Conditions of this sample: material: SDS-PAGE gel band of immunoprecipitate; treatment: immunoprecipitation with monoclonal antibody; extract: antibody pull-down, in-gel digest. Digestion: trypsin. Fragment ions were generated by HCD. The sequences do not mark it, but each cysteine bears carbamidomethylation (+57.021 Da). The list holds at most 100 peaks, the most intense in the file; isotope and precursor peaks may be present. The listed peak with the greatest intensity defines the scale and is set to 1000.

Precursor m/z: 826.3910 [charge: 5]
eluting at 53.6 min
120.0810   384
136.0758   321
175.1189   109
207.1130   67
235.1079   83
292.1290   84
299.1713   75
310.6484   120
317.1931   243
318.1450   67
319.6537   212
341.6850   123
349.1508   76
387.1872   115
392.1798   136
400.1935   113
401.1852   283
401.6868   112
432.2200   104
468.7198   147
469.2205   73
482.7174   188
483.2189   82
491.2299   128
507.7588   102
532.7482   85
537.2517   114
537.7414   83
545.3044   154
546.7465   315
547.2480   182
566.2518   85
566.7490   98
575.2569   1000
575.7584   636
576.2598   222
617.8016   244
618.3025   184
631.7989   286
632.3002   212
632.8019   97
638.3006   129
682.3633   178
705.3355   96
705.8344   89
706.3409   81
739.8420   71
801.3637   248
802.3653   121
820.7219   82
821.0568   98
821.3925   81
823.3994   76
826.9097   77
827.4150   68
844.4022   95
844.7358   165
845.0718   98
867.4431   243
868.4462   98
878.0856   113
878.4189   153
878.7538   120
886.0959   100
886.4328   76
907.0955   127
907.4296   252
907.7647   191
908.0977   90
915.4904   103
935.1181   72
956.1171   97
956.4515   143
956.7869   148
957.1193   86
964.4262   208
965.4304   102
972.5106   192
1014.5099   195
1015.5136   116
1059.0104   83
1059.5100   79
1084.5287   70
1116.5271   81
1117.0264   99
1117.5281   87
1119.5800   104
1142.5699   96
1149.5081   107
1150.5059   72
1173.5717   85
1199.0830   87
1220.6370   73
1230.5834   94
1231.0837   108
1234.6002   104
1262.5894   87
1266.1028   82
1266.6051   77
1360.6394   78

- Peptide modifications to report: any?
  Yes, modified as follows: oxidation on M19.

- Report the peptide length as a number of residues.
  Number of residues: 35.

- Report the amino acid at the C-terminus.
  Arginine [R].

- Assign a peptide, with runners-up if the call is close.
  1. RQDHTYYQGLFSTADLDSM(ox)LRNEEVQFGQHLDAAR	99%

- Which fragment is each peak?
  b9²⁺ 575.2569 | b9²⁺ iso1 575.7584 | imm. F 120.0810 | imm. Y 136.0758 | b8²⁺ 546.7465 | b10²⁺ 631.7989 | b6²⁺ 401.1852 | y24³⁺ iso1 907.4296 | b6 801.3637 | y3 317.1931 | y8 867.4431 | b9²⁺ iso2 576.2598 | b10²⁺ iso1 632.3002 | b5²⁺ 319.6537 | b7 964.4262 | y9 1014.5099 | y24³⁺ iso2 907.7647 | b7²⁺ 482.7174 | b8²⁺ iso1 547.2480 | y6 682.3633 | y22³⁺ iso1 844.7358 | y5 545.3044 | y23³⁺ iso1 878.4189 | y25³⁺ iso2 956.7869 | y25³⁺ iso1 956.4515 | b6-H2O²⁺ 392.1798 | b5 638.3006 | y24³⁺ 907.0955 | y6²⁺ 341.6850 | b6 iso1 802.3653 | b5-H2O²⁺ 310.6484 | y23³⁺ iso2 878.7538 | y9 iso1 1015.5136 | b4 537.2517 | y23³⁺ 878.0856 | b3 400.1935 | b6²⁺ iso1 401.6868 | y1 175.1189 | y21²⁺ iso1 1231.0837 | b9 1149.5081 | y4 432.2200 | a10 1234.6002 | y9²⁺ 507.7588 | b7 iso1 965.4304 | y19²⁺ iso1 1117.0264 | y8 iso1 868.4462 | y22³⁺ iso2 845.0718 | b9-NH3²⁺ 566.7490 | y21³⁺ iso1 821.0568 | y25³⁺ 956.1171 | b10²⁺ iso2 632.8019 | b11²⁺ 705.3355 | y10 1142.5699 | y22³⁺ 844.4022 | y21²⁺ 1230.5834 | y24³⁺ iso3 908.0977 | b11²⁺ iso1 705.8344 | b10 1262.5894 | y19²⁺ iso2 1117.5281 | y25³⁺ iso3 957.1193 | b9-H2O²⁺ 566.2518 | int(YQ) 292.1290 | int(FS) 235.1079 | y18²⁺ 1059.0104 | b8-H2O²⁺ 537.7414 | b7²⁺ iso1 483.2189 | y22²⁺ 1266.1028 | y21³⁺ 820.7219 | y21³⁺ iso2 821.3925 | b11²⁺ iso2 706.3409 | y19²⁺ 1116.5271 | y18²⁺ iso1 1059.5100 | y22²⁺ iso1 1266.6051 | int(YQG) 349.1508 | int(QGL) 299.1713 | b9 iso1 1150.5059 | b12-H2O²⁺ 739.8420 | y19-CH4SO²⁺ 1084.5287 | int(FS-CO) 207.1130

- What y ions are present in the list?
  y1, y3, y4, y5, y6, y8, y9, y10, y18, y19, y21, y22, y23, y24 and y25.

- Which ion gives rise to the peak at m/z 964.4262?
  The peak at m/z 964.4262 comes from b7, that is, the first 7 residues (RQDHTYY), charge 1+.